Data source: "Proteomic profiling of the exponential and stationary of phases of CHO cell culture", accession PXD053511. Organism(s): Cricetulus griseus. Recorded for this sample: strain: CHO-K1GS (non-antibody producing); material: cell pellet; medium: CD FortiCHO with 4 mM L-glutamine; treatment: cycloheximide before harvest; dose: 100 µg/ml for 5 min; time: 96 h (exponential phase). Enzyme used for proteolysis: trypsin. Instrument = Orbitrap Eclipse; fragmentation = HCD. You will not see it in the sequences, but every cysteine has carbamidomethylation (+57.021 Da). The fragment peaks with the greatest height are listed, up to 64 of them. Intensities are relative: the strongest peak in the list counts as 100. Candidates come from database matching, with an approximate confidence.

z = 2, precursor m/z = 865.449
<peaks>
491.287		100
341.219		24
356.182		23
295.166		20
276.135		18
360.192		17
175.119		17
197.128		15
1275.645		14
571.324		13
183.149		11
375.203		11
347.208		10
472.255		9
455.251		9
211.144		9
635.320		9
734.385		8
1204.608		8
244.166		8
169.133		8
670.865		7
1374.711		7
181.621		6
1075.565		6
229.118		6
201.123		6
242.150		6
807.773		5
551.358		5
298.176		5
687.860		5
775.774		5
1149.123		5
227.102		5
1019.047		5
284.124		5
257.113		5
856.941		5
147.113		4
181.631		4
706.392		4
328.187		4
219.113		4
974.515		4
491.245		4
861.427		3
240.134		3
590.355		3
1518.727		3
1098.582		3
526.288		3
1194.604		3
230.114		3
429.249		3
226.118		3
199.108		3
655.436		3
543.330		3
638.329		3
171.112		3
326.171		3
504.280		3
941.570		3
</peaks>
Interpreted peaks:
147.11	y1
229.12	a2
257.11	b2
328.19	a3
356.18	b3
455.25	b4
504.28	y4
526.29	b5
638.33	y11++
687.86	y12++
856.94	precursor-NH3++
861.43	y7
974.52	y8
1075.57	y9
1204.61	y10
1275.65	y11
1374.71	y12
Candidates, best first: {"[+27.9949]-DIVVAETLEDLDKNK": "80%"}